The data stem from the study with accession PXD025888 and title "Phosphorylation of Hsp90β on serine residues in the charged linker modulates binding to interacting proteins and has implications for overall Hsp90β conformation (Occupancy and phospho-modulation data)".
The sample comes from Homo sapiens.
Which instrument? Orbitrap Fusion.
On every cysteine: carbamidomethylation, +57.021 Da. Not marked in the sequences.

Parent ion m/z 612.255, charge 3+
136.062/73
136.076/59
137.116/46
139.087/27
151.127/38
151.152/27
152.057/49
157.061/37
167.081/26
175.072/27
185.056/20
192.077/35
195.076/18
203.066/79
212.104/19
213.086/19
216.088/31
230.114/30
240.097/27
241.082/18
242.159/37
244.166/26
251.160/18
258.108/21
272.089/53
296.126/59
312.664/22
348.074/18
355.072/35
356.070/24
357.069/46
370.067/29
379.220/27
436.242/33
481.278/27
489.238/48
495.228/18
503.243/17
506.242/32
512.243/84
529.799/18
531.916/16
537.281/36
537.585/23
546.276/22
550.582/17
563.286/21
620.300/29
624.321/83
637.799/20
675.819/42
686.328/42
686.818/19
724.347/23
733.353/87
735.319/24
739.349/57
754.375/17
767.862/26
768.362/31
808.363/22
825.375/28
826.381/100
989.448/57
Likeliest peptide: SDS[Phospho]PENK[Label:13C(6)15N(2)]YSDSTGHSK[Label:13C(6)15N(2)] (confidence 98%)
PTMs: phosphorylation on S3, a heavy SILAC label on K7 and a heavy SILAC label on K16
Chemical formula: C58[13C]12H108N17[15N]4O34P
Intensity explained: 52%
Backbone bonds with an ion: 12 of 15
Source protein: WW domain-containing adapter protein with coiled-coil (WAC, Q9BTA9)
Residues: 62-77
Protein's organism: Homo sapiens
Neutral mass: 1833.743 Da
Stretches of unproven order: S1-D2, P4-E5, S15-K16
Explained peaks: 136.08 immonium Y | 137.12 y1-H2O | 175.07 a2 | 185.06 b2-H2O | 203.07 b2 | 242.16 y2 | 251.16 internal NK[Label:13C(6)15N(2)] | 272.09 b3-H3PO4 | 312.66 y6++ | 370.07 b3 | 379.22 y3 | 436.24 y4 | 489.24 y13+++ | 495.23 y9++ | 537.28 y5 | 563.29 y10++ | 620.30 y11++ | 624.32 y6 | 675.82 y12-H2O++ | 724.35 y13-H2O++ | 733.35 y13++ | 739.35 y7 | 767.86 y14-H3PO4++ | 768.36 y14-H3PO4++ M+1 | 808.36 y8-H2O | 825.38 y15-H3PO4++ | 826.38 y8 | 989.45 y9